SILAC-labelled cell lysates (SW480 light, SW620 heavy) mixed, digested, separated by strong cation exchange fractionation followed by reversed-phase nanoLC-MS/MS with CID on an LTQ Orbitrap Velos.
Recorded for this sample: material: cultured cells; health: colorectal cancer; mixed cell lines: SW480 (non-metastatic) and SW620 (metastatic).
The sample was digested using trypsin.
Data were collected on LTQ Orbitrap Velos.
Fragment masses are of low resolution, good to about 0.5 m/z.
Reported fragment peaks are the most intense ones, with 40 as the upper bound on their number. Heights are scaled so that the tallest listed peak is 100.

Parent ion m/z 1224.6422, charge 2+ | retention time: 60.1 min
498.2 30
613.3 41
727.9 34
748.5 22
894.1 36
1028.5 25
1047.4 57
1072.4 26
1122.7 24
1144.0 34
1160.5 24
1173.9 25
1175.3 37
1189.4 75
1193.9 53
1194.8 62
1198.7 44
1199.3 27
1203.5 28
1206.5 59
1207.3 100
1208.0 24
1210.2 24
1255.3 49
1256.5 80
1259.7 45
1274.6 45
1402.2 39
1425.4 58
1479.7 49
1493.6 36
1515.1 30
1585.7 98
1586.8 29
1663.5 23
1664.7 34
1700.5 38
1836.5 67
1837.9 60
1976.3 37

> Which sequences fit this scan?
#1 KTYFAHDALQQC(cam)TVGDIVLLR	99%

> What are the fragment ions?
613.3 [y5] | 1585.7 [y14] | 1837.9 [y16] | 1028.5 [y18++] | 1160.5 [y20++] | 1047.4 [b9] | 1072.4 [b19-NH3++ or b19-H2O++] | 1586.8 [y14 13C]

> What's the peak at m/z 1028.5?
m/z 1028.5 = y18++; the last 18 residues (FAHDALQQCTVGDIVLLR), charge 2+.

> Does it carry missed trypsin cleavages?
1 missed, following K1.

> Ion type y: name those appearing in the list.
y5, y14, y16, y18 and y20.

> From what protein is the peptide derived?
Small ribosomal subunit protein uS17m (MRPS17, Q9Y2R5), residues 47 to 67.